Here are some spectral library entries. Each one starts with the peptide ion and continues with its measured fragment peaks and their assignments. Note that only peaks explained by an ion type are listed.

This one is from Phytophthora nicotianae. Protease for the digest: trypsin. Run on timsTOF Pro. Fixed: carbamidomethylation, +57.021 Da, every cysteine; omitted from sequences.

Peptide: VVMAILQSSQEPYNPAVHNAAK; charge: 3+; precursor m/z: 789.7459
302.156 [3] "int. VMA",
401.226 [14] "b4",
415.238 [5] "int. VMAI",
429.252 [1] "int. MAIL",
514.309 [12] "b5",
627.389 [11] "b6",
655.824 [2] "y12^2",
719.861 [4] "y13^2",
723.704 [4] "y20^3",
806.892 [19] "y15^2",
842.484 [3] "b8",
921.491 [4] "y9",
927.463 [12] "y17^2",
984.004 [6] "y18^2",
1019.526 [3] "y19^2",
1085.047 [8] "y20^2",
1181.615 [10] "y11",
1292.637 [3] "y12-H2O",
1310.652 [3] "y12",
1722.824 [9] "y16-H2O",
1723.827 [11] "y16-NH3",
1740.836 [60] "y16",
1835.897 [5] "y17-H2O",
1853.918 [70] "y17",
1967.001 [59] "y18",
2021.019 [5] "y19-NH3",
2038.044 [46] "y19",
2151.069 [4] "y20-H2O",
2169.086 [100] "y20"
Estimated probability: 99%